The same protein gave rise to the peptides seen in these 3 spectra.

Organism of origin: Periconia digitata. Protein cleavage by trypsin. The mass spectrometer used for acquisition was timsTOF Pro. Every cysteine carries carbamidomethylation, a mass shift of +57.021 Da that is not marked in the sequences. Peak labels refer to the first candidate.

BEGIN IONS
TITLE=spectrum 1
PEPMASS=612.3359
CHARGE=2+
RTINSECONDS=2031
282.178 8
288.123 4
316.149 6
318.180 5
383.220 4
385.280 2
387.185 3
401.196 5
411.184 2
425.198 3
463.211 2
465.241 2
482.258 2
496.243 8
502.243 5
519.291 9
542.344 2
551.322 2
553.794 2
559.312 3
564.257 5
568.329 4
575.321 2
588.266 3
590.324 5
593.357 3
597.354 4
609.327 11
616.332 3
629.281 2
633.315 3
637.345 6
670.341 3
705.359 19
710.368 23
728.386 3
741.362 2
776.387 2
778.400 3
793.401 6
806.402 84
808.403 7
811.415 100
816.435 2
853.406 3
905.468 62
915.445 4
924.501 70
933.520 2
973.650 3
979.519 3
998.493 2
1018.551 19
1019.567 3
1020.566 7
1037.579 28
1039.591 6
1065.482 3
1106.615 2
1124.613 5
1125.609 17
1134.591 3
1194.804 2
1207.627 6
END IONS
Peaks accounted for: 811.415 y7, 924.501 y8, 1037.579 y9, 710.368 y6, 609.327 y5, 519.291 y9++, 496.243 y4, 282.178 b3-H2O, 1020.566 y9-NH3, 793.401 y7-H2O, 1124.613 y10, 597.354 b6-H2O, 425.198 y3, 1019.567 y9-H2O, 1106.615 y10-H2O
First choice: VSILTTLADYK
Reliability: fairly high, 90%
Likely also present: GFIVTDAIMAGK/2 at m/z 611.82, with 318.180 b3, 705.359 y7, 806.402 y8, 905.468 y9, 1018.551 y10

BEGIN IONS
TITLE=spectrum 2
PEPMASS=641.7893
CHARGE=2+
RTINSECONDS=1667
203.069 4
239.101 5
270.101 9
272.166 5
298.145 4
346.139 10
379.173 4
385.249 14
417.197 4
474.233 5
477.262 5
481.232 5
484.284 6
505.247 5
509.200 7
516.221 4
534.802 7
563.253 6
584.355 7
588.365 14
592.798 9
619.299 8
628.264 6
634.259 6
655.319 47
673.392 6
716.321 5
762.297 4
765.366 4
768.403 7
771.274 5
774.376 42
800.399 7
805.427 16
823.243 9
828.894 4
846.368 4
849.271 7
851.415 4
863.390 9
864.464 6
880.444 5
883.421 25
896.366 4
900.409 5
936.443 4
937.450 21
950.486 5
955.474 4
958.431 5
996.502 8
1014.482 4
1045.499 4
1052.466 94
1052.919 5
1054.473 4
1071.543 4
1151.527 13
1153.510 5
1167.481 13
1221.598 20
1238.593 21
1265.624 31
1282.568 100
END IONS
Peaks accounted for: 1282.568 precursor, 1052.466 y8, 774.376 y6, 937.450 y7, 385.249 y3, 1151.527 y9, 346.139 b3, 509.200 b4, 379.173 y6-NH3++
First choice: MVDYMEEPLR
Reliability: high, 99%

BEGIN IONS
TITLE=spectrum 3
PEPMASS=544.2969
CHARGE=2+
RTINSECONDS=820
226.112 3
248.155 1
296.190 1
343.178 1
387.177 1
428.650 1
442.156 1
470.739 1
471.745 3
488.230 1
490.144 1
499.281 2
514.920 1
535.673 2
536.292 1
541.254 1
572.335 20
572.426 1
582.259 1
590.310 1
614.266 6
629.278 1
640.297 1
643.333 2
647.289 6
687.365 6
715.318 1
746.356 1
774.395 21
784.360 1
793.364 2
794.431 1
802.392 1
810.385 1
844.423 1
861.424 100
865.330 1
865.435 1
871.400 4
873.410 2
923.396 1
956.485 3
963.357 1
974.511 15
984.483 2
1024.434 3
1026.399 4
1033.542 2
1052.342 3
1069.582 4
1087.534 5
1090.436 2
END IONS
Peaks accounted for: 861.424 y8, 774.395 y7, 572.335 y5, 974.511 y9, 687.365 y6, 248.155 y2, 296.190 b3-H2O
First choice: LLSSDPQVTK
Reliability: high, 99%

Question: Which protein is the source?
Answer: AP complex subunit beta (PDIGIT_LOCUS8365, A0A9W4XRW3).

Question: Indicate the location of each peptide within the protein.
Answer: MVDYMEEPLR (121-130), VSILTTLADYK (223-233), LLSSDPQVTK (529-538).

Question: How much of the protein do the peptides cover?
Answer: Coverage: 31 of 744 residues, 4%.